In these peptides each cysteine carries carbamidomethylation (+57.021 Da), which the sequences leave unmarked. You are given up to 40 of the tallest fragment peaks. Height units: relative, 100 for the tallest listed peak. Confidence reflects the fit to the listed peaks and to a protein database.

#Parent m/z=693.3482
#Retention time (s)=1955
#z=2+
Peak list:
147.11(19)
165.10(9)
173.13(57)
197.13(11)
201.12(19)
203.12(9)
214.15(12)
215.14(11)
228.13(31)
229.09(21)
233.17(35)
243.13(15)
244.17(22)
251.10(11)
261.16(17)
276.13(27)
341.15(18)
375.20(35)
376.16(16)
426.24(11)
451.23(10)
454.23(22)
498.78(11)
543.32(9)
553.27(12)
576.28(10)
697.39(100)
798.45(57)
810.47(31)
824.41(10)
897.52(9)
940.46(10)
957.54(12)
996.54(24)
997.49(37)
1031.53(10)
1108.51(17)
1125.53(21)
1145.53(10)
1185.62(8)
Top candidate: FLQGNEFVFER - 0.90
Modifications: none | Formula: C65H92N16O18 | Mass error: +3.1 ppm | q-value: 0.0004 | Observed mass: 1384.682 Da
Fragment assignments: 233.17 a2 | 261.16 b2 | 451.23 y3 | 940.46 y7 | 997.49 y8 | 1108.51 y9-NH3 | 1125.53 y9

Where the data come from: Sample details: organism: Plasmodium falciparum; strain: NF54; extract: streptavidin pull-down of biotinylated proteins; method: nanoLC-MS/MS Orbitrap Exploris 480 DDA positive mode. The peptides come from proteins digested with trypsin. Fragmentation used: HCD.